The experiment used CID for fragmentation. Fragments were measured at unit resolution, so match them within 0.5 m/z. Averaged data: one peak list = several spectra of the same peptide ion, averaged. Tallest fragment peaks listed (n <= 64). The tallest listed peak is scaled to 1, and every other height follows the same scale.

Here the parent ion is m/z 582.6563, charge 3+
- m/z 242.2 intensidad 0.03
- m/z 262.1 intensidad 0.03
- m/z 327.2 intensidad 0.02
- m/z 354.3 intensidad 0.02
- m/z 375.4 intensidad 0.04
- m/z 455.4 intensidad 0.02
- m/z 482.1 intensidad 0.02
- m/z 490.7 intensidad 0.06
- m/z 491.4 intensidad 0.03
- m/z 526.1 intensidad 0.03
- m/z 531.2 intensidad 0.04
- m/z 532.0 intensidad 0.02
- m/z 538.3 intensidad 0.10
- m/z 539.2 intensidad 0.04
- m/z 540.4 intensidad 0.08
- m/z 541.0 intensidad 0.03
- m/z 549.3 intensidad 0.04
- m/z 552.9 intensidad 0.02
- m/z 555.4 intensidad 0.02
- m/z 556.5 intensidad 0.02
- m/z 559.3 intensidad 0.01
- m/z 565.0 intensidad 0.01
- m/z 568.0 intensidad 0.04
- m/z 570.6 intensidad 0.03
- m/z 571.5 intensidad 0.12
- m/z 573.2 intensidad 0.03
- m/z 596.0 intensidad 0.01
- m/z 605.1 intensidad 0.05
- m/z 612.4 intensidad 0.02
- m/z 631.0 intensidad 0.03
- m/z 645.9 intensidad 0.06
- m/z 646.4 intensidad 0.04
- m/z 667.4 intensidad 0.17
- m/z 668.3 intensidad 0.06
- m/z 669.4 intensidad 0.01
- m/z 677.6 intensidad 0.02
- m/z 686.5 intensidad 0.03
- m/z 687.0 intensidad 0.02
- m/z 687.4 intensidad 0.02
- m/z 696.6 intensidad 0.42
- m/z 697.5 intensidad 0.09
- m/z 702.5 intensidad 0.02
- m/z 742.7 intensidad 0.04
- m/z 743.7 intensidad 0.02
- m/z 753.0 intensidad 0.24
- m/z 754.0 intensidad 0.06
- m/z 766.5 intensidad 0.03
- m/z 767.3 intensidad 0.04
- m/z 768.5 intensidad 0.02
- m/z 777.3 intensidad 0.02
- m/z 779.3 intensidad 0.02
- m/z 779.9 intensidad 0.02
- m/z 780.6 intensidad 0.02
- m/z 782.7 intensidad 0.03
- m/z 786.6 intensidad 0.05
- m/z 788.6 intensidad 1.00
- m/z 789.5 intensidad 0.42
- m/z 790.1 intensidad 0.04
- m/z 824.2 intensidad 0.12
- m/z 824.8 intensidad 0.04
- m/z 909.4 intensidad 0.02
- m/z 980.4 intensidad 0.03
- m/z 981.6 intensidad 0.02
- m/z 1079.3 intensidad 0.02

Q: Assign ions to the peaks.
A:
- 262.1: y2+ +SR
- 375.4: y3+ +I
- 538.3: y4+ +Y
- 667.4: y5+ +E
- 766.5: y6+ +V
- 568.0: y10++
- 645.9: y11++ +R
- 696.6: y12++ +T
- 753.0: y13++ +I
- 788.6: y14++ +A
- 824.2: y15++ +A
- 242.2: b3+ +VAA
- 612.4: b6+ +ITR
- 780.6: b8+ +PA
- 455.4: b9++ +E
- 540.4: b11++ +AV
- 605.1: b12++ +E
- 686.5: b13++ +Y
- 786.6: b15++ +IS
- 539.2: y4+ 13C
- 668.3: y5+ 13C

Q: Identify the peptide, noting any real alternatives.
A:
1) VAAITRPAEAVEYISR (prob. 99%)

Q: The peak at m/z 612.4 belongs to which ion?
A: The ion at m/z 612.4 is b6+, corresponding to the first 6 residues (VAAITR), charge 1+.

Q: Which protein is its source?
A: Glyoxylate/hydroxypyruvate reductase A (ghrA, P75913), residues 276 to 291.

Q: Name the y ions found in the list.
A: y2, y3, y4, y5, y6, y10, y11, y12, y13, y14 and y15.